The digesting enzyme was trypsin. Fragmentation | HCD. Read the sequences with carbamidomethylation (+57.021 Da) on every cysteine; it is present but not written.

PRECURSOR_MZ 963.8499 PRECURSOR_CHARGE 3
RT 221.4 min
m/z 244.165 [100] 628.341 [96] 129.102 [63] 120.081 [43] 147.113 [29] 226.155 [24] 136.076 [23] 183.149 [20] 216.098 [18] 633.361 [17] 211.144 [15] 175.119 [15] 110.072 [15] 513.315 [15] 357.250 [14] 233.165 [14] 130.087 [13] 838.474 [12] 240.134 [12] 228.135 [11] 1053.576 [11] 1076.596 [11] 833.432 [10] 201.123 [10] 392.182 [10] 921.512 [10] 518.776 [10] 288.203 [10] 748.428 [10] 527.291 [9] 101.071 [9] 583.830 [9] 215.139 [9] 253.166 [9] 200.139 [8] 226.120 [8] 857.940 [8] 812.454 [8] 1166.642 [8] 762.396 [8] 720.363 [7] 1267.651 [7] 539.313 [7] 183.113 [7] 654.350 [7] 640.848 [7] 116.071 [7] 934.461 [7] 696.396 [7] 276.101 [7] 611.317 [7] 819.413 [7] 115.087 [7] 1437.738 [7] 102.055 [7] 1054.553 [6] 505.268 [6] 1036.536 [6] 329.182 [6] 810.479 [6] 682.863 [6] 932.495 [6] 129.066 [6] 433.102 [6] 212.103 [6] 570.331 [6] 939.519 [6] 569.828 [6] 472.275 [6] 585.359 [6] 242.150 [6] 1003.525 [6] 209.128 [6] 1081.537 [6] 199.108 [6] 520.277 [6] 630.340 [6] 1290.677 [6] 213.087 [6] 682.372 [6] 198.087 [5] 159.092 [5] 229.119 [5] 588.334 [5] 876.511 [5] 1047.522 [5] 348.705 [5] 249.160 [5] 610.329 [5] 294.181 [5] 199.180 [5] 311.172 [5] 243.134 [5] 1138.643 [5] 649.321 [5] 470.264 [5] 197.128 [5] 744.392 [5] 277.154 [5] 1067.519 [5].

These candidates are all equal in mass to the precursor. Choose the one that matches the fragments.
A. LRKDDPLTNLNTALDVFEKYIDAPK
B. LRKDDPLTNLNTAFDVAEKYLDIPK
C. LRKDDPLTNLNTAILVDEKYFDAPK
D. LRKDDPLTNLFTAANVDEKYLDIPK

Choose B, LRKDDPLTNLNTAFDVAEKYLDIPK. Matched b and y ions: 13 for A, 22 for B, 13 for C and 17 for D.

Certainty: 99%
Peaks accounted for: 102.06 imm E | 120.08 imm F | 129.10 y1-H2O | 130.09 y1-NH3 | 136.08 imm Y | 147.11 y1 | 183.15 internal PL-CO | 197.13 internal LT-H2O | 198.09 internal TN-H2O | 200.14 internal NL-CO | 201.12 internal LD-CO | 211.14 internal PL | 213.09 internal DP | 215.14 internal LT | 216.10 internal TN | 226.16 y2-H2O | 228.14 internal NL | 229.12 internal LD | 244.17 y2 | 249.16 internal YL-CO | 253.17 b2-NH3 | 277.15 internal YL | 311.17 internal LTN-H2O | 329.18 internal LTN | 357.25 y3 | 392.18 internal YLD | 470.26 b8(2+) | 472.28 y4 | 505.27 internal YLDI | 513.32 b4 | 518.78 b9-NH3(2+) | 520.28 internal KYLD | 527.29 b9(2+) | 583.83 b10(2+) | 585.36 y5 | 588.33 y10(2+) | 610.33 b5-H2O | 611.32 b5-NH3 | 628.34 b5 | 640.85 b11(2+) | 682.37 b12-H2O(2+) | 682.86 b12-NH3(2+) | 748.43 y6 | 810.48 a7 | 838.47 b7 | 857.94 b15(2+) | 876.51 y7 | 921.51 b8-H2O | 939.52 b8 | 1036.54 b9-NH3 | 1053.58 b9 | 1076.60 y9 | 1166.64 b10 | 1290.68 y11 | 1437.74 y12